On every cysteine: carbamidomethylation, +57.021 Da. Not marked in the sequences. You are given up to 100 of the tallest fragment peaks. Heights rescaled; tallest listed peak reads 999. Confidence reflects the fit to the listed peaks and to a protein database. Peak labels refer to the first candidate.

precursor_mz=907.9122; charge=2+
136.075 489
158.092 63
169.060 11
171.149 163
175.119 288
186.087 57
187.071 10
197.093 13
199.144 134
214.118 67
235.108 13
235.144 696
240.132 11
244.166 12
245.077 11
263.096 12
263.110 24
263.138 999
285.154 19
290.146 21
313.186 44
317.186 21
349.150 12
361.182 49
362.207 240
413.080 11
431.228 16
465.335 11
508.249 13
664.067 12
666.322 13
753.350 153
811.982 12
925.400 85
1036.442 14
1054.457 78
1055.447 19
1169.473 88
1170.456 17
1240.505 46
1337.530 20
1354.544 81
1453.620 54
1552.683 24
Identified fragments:
y1	175.119
y2	290.146
y3	361.182
y4	508.249
y6	666.322
y7	753.350
y9	925.400
y11	1169.473
y12	1240.505
y13	1354.544
y14	1453.620
y15	1552.683
b2	263.138
b3	362.207
y1-NH3	158.092
y10-H2O	1036.442
y13-NH3	1337.530
a2	235.144
internal VV-CO	171.149
internal NA	186.087
internal AD	187.071
internal VV	199.144
internal VN	214.118
internal DE	245.077
internal VNA	285.154
internal VVN	313.186
immonium Y	136.075
Candidate sequences:
* YVVVNADEGDSGTFADR - high
Modified residues: none | Molecular formula: C77H115N21O30 | Precursor mass error: -1.1 ppm | Intensity explained: 93% | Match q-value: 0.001 | Precursor neutral mass: 1813.810 Da

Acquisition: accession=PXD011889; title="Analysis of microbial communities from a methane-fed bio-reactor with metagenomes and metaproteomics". Sample details: organism: bioreactor microbial community (Methylocystis, Pseudoxanthomonas, Meiothermus); treatment: methane with selenate as electron acceptor. Digestion of the proteins employed trypsin. The measurements used Q Exactive Plus as the mass spectrometer and HCD for fragmentation.